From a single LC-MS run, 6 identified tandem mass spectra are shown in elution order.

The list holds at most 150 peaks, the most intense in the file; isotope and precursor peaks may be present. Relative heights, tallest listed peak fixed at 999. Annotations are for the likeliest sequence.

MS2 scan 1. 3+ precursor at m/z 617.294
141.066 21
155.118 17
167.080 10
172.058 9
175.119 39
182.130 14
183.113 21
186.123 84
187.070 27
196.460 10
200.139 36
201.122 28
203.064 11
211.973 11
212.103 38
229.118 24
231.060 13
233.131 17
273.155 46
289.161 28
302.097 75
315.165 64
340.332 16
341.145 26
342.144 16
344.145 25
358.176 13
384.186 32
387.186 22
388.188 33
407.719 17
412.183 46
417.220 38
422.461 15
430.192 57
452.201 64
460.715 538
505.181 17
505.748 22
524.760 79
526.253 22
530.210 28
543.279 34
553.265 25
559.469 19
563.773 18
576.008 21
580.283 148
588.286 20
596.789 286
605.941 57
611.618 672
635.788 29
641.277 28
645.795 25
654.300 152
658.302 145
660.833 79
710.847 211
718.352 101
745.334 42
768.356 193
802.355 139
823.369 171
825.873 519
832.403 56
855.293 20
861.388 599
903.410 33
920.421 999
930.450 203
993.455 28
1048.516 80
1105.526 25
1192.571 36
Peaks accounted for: 175.12 y1, 289.16 y2, 417.22 y3, 580.28 y4, 823.37 y6, 412.18 y6++, 920.42 y7, 460.72 y7++, 1048.52 y8, 524.76 y8++, 1105.53 y9, 553.27 y9++, 1192.57 y10, 596.79 y10++, 654.30 y11++, 710.85 y12++, 768.36 y13++, 825.87 y14++, 861.39 y15++, 200.14 b2, 315.17 b3, 430.19 b4, 543.28 b5, 658.30 b6, 745.33 b7, 802.36 b8, 930.45 b9, 452.20 y7-NH3++, 645.80 y11-NH3++, 182.13 b2-H2O, 183.11 b2-NH3, 526.25 b5-NH3, 641.28 b6-NH3, 505.75 b10-NH3++, 611.62 p-NH3+++, 186.12 internal GK, 187.07 internal AD, 201.12 internal DL-CO, 212.10 internal PN, 229.12 internal DL, 231.06 internal DD, 273.16 internal SGK, 302.10 internal ADD, 341.15 internal PNE, 344.15 internal DDL
Best match: KADDLDSGKPNEYQNR [firm, 99%]
Calculated monoisotopic mass: 1848.8602 Da | Cleavages seen: 14 of 15 | Species: Arabidopsis thaliana | Neutral mass: 1848.860 Da | Order not fixed by the main ion series: N11-E12

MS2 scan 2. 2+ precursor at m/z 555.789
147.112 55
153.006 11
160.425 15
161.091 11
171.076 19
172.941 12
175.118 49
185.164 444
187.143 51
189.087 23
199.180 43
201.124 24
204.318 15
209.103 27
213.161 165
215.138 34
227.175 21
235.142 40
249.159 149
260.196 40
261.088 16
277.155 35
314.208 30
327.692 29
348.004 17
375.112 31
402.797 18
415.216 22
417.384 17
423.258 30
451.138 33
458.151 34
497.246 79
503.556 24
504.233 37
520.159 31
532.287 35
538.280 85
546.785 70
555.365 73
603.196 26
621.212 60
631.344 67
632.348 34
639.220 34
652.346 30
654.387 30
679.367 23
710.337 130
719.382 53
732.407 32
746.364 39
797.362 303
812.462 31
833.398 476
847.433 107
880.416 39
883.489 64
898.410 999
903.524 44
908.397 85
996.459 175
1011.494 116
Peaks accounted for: 147.11 y1, 260.20 y2, 423.26 y3, 538.28 y4, 710.34 y6, 797.36 y7, 898.41 y8, 1011.49 y9, 213.16 b2, 314.21 b3, 497.25 y9-H2O++, 185.16 a2, 546.79 p-H2O++, 161.09 internal TS-CO, 171.08 internal TS-H2O, 187.14 internal LT-CO, 189.09 internal TS, 215.14 internal LT, 249.16 internal YI-CO, 277.16 internal YI, 375.11 internal SGDD
Best match: VLTSGDDYIK [firm, 99%]
Calculated monoisotopic mass: 1109.5605 Da | Cleavages seen: 8 of 9 | Neutral mass: 1109.563 Da | Order not fixed by the main ion series: G5-D6

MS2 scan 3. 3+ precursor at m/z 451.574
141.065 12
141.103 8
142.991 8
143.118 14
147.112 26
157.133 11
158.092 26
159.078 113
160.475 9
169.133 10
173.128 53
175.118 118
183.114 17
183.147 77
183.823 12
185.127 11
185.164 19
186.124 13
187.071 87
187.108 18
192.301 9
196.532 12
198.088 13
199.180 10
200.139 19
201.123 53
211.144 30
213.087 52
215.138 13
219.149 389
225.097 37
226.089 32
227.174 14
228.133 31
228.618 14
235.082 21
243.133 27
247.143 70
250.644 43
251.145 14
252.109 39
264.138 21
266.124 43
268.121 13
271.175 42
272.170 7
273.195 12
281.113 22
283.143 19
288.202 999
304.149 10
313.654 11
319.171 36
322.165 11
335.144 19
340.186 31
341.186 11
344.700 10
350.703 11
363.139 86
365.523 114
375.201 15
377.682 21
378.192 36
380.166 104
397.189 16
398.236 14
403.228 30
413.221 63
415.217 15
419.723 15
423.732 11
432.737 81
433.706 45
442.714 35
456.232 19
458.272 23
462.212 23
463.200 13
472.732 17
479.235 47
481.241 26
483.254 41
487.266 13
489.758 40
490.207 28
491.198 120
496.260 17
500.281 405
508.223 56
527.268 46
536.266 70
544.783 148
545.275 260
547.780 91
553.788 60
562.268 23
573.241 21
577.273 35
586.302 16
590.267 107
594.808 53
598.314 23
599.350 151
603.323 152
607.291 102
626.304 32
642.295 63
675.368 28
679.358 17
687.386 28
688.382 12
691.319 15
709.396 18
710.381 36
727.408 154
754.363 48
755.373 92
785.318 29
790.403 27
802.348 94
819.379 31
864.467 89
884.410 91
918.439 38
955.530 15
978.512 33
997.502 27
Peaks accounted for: 175.12 y1, 288.20 y2, 403.23 y3, 500.28 y4, 250.64 y4++, 599.35 y5, 727.41 y6, 864.47 y7, 432.74 y7++, 978.51 y8, 489.76 y8++, 553.79 y9++, 603.32 y10++, 247.14 b2, 375.20 b3, 626.30 b5, 313.65 b5++, 754.36 b6, 377.68 b6++, 158.09 y1-NH3, 271.18 y2-NH3, 483.25 y4-NH3, 709.40 y6-H2O, 710.38 y6-NH3, 423.73 y7-H2O++, 481.24 y8-NH3++, 544.78 y9-H2O++, 545.28 y9-NH3++, 594.81 y10-NH3++, 219.15 a2, 200.14 internal VQ-CO, 213.09 internal PD, 228.13 internal VQ, 252.11 internal NH, 266.12 internal HQ, 380.17 internal QNH, 479.24 internal VQNH, 508.22 internal QNHQ, 251.15 y4++ 13C
Best match: FVQNHQVPDLR [firm, 99%]
Calculated monoisotopic mass: 1351.6997 Da | Cleavages seen: 10 of 10 | Neutral mass: 1351.700 Da | Order not fixed by the main ion series: none

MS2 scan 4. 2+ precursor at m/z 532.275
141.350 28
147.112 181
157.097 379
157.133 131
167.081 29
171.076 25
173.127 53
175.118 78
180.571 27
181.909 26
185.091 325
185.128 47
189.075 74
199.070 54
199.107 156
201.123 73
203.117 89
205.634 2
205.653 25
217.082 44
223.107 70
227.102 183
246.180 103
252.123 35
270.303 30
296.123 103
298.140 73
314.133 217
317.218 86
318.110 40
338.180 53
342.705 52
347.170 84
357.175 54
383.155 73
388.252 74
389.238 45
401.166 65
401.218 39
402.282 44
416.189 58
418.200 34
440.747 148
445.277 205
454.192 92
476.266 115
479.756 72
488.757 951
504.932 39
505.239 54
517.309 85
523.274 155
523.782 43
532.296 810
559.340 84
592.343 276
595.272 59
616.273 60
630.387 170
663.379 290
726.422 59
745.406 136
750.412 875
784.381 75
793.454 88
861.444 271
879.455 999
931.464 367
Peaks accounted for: 147.11 y1, 246.18 y2, 317.22 y3, 388.25 y4, 445.28 y5, 592.34 y6, 663.38 y7, 750.41 y8, 879.46 y9, 488.76 y10++, 185.09 b2, 314.13 b3, 401.17 b4, 861.44 y9-H2O, 479.76 y10-H2O++, 167.08 b2-H2O, 296.12 b3-H2O, 383.16 b4-H2O, 454.19 b5-H2O, 157.10 a2, 199.07 internal ES-H2O, 199.11 internal PE-CO, 217.08 internal ES, 227.10 internal PE, 347.17 internal AFGA
Best match: SPESAFGAAVK [firm, 99%]
Calculated monoisotopic mass: 1062.5346 Da | Cleavages seen: 10 of 10 | Neutral mass: 1062.535 Da | Order not fixed by the main ion series: none
Probably co-isolated: LASYLDKVR, charge 2, m/z 532.81; its peaks: 175.12 y1, 185.13 b2, 402.28 y3, 517.31 y4, 630.39 y5, 793.45 y6

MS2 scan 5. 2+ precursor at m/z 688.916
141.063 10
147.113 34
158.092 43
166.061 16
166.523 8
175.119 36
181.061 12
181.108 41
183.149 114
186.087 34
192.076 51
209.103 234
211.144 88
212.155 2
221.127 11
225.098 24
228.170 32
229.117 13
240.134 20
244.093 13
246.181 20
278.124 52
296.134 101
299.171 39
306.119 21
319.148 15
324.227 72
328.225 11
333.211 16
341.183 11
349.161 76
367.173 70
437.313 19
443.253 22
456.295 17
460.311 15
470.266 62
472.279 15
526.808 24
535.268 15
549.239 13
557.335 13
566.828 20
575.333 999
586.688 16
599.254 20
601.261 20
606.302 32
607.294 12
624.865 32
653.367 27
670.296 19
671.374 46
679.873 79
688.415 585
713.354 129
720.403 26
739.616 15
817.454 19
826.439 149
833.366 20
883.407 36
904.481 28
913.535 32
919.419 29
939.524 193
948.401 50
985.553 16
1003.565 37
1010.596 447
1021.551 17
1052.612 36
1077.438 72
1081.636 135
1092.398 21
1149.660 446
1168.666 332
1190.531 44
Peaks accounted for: 147.11 y1, 246.18 y2, 333.21 y3, 713.35 y6, 826.44 y7, 939.52 y8, 470.27 y8++, 1052.61 y9, 526.81 y9++, 1149.66 y10, 575.33 y10++, 624.87 y11++, 228.17 b2, 211.14 b2-NH3, 324.23 b6-NH3++, 244.09 internal NE, 437.31 internal PIIL, 688.42 internal PIILHN
Best match: KVPIILHNESVK [firm, 99%]
Calculated monoisotopic mass: 1375.8187 Da | Cleavages seen: 9 of 11 | Species: Arabidopsis thaliana | Neutral mass: 1375.817 Da | Order not fixed by the main ion series: H7-E9
Probably co-isolated: AHSAPGTVVTAPLR, charge 2, m/z 688.89; its peaks: 175.12 y1, 209.10 b2, 296.13 b3, 367.17 b4, 456.30 y4, 557.34 y5, 1010.60 y10, 1081.64 y11, 1168.67 y12

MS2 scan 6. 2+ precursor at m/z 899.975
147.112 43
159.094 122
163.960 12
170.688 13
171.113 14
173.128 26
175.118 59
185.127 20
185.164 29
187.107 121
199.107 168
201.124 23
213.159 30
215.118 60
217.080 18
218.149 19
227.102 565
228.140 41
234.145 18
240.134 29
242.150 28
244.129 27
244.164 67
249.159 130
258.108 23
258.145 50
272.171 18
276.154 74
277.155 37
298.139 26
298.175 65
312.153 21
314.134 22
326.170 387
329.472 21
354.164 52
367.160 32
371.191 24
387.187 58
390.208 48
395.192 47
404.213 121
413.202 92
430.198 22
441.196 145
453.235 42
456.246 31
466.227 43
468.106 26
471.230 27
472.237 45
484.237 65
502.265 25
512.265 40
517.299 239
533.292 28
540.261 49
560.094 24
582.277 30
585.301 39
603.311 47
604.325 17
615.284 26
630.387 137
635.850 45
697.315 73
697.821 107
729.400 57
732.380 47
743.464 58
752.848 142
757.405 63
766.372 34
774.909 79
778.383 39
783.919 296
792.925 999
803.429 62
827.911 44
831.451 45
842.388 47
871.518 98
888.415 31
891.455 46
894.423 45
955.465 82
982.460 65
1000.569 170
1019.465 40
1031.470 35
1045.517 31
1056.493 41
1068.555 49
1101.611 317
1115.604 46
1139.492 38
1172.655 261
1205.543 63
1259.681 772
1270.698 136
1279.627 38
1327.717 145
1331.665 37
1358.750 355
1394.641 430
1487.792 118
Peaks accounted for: 147.11 y1, 276.15 y2, 404.21 y3, 517.30 y4, 743.46 y6, 871.52 y7, 1000.57 y8, 1101.61 y9, 1172.66 y10, 1259.68 y11, 1358.75 y12, 1487.79 y13, 792.93 y14++, 312.15 b3, 441.20 b4, 540.26 b5, 258.15 y2-H2O, 387.19 y3-NH3, 783.92 y14-H2O++, 187.11 a2, 413.20 a4, 891.46 p-NH3++, 199.11 internal PE-CO, 227.10 internal PE, 242.15 internal QI, 258.11 internal EQ, 326.17 internal VPE, 371.19 internal EQI, 472.24 internal TEQI, 484.24 internal PEVSA
Best match: DVPEVSATEQIILQEK [firm, 99%]
Calculated monoisotopic mass: 1797.9360 Da | Cleavages seen: 13 of 15 | Species: Arabidopsis thaliana | Neutral mass: 1797.935 Da | Order not fixed by the main ion series: D1-V2

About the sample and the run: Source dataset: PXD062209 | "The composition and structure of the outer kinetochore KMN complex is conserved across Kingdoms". Species sampled: Arabidopsis thaliana. Experimental condition: material: cell suspension culture; extract: GSrhino affinity purification, on-bead digest. The protease here was trypsin. The peptides were measured on Q Exactive.